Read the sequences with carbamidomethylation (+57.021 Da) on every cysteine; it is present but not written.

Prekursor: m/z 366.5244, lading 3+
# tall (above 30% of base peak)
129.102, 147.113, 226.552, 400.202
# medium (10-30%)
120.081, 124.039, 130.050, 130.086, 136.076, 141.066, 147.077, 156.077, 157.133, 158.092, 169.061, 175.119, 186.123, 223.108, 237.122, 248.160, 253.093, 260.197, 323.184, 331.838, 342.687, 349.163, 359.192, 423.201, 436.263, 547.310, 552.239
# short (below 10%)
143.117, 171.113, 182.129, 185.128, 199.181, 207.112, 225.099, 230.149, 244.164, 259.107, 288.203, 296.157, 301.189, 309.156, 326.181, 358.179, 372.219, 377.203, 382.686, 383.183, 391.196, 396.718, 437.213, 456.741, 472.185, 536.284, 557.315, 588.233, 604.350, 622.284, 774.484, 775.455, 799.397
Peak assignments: 147.113: y1 | 248.160: y2 | 377.203: y3 | 547.310: y5 | 342.687: y6^2 | 799.397: y7 | 400.202: y7^2 | 456.741: y8^2 | 129.102: y1-H2O | 130.086: y1-NH3 | 230.149: y2-H2O | 359.192: y3-H2O | 391.196: y7-H2O^2 | 169.061: b2-NH3 | 158.092: a2 | 423.201: int. IDHG | 437.213: int. AIDH
Best match: NAIDHGIETK [confident]
Molecular formula: C46H76N14O17
Monoisotopic mass: 1096.5513 Da
Backbone bonds with an ion: 7 of 9
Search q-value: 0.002
Protein's organism: Fervidobacterium pennivorans

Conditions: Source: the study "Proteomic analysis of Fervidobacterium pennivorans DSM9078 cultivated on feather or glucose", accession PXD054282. Biological source: Fervidobacterium pennivorans DSM 9078. The sample was digested using trypsin. For these measurements the instrument was Orbitrap Exploris 480.